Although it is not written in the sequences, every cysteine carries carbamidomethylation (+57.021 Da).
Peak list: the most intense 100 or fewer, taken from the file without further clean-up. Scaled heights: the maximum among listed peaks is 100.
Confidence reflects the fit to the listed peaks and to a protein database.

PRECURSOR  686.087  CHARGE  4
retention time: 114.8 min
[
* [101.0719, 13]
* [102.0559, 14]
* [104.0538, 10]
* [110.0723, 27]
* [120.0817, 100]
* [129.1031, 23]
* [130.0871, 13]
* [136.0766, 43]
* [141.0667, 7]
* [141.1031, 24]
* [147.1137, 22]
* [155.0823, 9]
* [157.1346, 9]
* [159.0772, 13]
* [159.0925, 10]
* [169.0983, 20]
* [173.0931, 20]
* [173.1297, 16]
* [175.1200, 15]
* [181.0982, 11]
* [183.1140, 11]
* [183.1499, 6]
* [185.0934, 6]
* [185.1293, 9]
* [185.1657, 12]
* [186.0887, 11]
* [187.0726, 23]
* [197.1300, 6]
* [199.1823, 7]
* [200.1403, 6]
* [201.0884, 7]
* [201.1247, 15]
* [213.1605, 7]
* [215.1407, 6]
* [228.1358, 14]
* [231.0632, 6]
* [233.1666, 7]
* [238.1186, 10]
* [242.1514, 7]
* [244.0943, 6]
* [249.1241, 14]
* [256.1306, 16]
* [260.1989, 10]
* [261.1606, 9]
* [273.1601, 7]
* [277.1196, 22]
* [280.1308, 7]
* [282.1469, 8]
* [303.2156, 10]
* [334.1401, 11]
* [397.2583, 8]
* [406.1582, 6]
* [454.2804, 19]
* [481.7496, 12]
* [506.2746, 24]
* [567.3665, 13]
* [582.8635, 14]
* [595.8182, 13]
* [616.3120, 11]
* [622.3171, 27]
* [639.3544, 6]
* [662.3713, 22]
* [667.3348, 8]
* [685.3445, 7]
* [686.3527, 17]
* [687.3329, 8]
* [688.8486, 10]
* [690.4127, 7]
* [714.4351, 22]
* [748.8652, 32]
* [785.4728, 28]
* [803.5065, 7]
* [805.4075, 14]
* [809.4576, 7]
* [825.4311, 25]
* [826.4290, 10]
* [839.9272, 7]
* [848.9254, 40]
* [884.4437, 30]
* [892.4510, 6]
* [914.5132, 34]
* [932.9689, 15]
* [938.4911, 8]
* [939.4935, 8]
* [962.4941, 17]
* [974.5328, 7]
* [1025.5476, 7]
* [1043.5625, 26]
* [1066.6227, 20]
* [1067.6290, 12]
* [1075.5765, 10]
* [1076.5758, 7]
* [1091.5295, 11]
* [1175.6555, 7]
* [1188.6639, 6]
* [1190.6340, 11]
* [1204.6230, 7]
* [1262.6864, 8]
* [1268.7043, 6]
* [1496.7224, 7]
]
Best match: HYM(+15.99)TKEAPASIYELEHYGVPFSR
P(correct): 98%
Molecular formula: C125H181N31O37S | Monoisotopic mass: 2740.2955 Da | Matched intensity: 38% | Protein match: Succinate dehydrogenase [ubiquinone] flavoprotein subunit, mitochondrial (SDH12, Q5A1E8) | Taxon: Candida albicans
Annotation:
120.0817: imm F
136.0766: imm Y
848.9254: y(14)++
748.8652: y(12)++
884.4437: y(15)++
110.0723: imm H
622.3171: y(16)+++
825.4311: y(7)
506.2746: y(4)
662.3713: y(6)
962.4941: y(8)
256.1306: int(PAS)
175.1200: y(1)
932.9689: y(16)++
102.0559: imm E
805.4075: y(13)++
481.7496: y(8)++
1091.5295: y(9)
826.4290: y(7) iso1
104.0538: imm M
238.1186: int(PAS-H2O)
667.3348: y(11)++
839.9272: y(14)-H2O++
1204.6230: y(10)
1496.7224: y(12)

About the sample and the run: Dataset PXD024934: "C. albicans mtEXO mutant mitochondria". Sample: Candida albicans. Digestion protease: trypsin. Run on LTQ Orbitrap Elite, fragmented with HCD.